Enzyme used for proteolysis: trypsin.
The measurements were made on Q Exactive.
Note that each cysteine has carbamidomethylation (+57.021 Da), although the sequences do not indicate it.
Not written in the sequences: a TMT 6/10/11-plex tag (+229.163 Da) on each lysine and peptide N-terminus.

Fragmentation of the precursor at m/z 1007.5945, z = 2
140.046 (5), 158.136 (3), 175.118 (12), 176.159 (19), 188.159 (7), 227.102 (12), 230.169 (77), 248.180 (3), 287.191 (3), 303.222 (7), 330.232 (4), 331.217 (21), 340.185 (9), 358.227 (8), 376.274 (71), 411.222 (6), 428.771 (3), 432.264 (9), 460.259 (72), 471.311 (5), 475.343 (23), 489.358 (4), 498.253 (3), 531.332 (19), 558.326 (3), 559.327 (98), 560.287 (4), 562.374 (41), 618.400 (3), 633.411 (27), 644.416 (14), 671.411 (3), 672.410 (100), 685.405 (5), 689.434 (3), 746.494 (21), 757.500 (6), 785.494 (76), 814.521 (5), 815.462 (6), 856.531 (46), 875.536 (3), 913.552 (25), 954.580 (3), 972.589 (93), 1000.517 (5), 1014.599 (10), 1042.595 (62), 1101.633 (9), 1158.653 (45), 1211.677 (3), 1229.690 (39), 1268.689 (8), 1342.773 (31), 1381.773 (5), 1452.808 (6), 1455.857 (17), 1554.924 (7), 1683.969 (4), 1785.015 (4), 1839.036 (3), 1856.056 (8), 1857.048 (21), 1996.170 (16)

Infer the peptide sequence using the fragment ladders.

Since the precursor at m/z 1007.5945 has charge 2+, its neutral mass is 2013.174 Da.

y series, reading in from the C-terminus, initial value water plus a proton (19.018):
y1 376.274: +357.256 = K(+229.16)
y2 475.343: +99.069 = V
y3 562.374: +87.031 = S
y4 633.411: +71.037 = A
y5 746.494: +113.083 = L/I
y6 875.536: +129.042 = E
y7 972.589: +97.053 = P
y8 1101.633: +129.044 = E
y9 1158.653: +57.020 = G
y10 1229.690: +71.037 = A
y11 1342.773: +113.083 = L/I
y12 1455.857: +113.084 = L/I
y13 1554.924: +99.067 = V
y14 1683.969: +129.045 = E
From the last y ion to the whole peptide (MH+): 330.21 = T with the terminal +229.16

b series (read from the N-terminus; start 1.007, a proton):
b1 331.217: +330.210 = T with the terminal +229.16
b2 460.259: +129.042 = E
b3 559.327: +99.068 = V
b4 672.410: +113.083 = L/I
b5 785.494: +113.084 = L/I
b6 856.531: +71.037 = A
b7 913.552: +57.021 = G
b8 1042.595: +129.043 = E
b10 1268.689: +226.094 = tentatively E + P, order unknown
b11 1381.773: +113.084 = L/I
b12 1452.808: +71.035 = A
Remaining mass between the last b ion and MH+ - H2O: 543.36 = a stretch of undetermined residues

TEVILAGEPELASVK matches; calculated mass 2013.176 Da. Note that the steps do not separate L from I.

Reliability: almost certain
Peak assignments:
b4 672.41
b3 559.33
y7 972.59
tag ion 230.17
b5 785.49
b2 460.26
y1 376.27
b8 1042.60
b6 856.53
y9 1158.65
y3 562.37
y10 1229.69
y11 1342.77
y4 633.41
b7 913.55
y2 475.34
b1 331.22
y5 746.49
a3 531.33
y12 1455.86
a4 644.42
int EP 227.10
a8 1014.60
a2 432.26
int PEL 340.19
y8 1101.63
b10 1268.69
a1 303.22
y13 1554.92
int PELA 411.22
b12 1452.81
a5 757.50
b11 1381.77
y14 1683.97
y7-H2O 954.58
y6 875.54
int PELAS 498.25
y10-H2O 1211.68